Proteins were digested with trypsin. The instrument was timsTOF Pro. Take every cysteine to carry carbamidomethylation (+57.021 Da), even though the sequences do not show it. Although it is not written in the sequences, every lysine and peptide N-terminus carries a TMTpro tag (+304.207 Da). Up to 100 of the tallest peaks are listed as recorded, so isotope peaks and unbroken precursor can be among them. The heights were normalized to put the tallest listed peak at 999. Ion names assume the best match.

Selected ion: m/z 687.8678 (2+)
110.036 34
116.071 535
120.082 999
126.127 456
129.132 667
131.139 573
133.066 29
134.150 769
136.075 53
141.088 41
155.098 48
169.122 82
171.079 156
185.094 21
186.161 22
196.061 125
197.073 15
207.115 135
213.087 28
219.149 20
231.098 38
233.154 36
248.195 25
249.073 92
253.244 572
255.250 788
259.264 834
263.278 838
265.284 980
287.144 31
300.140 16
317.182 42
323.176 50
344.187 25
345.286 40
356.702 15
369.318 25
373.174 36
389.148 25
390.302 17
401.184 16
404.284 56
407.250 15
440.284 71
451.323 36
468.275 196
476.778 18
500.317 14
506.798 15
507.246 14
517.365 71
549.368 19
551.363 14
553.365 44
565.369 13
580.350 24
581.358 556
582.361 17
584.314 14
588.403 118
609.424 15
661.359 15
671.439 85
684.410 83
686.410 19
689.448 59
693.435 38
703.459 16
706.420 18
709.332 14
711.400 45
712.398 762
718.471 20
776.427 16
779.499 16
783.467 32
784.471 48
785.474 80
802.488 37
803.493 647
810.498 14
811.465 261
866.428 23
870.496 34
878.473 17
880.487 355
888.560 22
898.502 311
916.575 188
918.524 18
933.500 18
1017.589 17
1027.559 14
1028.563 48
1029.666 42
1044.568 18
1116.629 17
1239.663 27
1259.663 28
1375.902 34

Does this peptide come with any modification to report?
No modifications to list.

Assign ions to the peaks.
mz,ion
116.071,y1
120.082,imm(F)
126.127,tag reporter
129.132,tag reporter
131.139,tag reporter
134.150,tag reporter
136.075,imm(Y)
213.087,y2-H2O
231.098,y2
440.284,a1
468.275,b1
553.365,a2
581.358,b2
582.361,b2 iso1
684.410,a3
712.398,b3
783.467,a4
811.465,b4
880.487,b5-H2O
898.502,b5
1027.559,b6-H2O
1259.663,b8

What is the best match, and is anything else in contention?
YIMVSFVDP 99%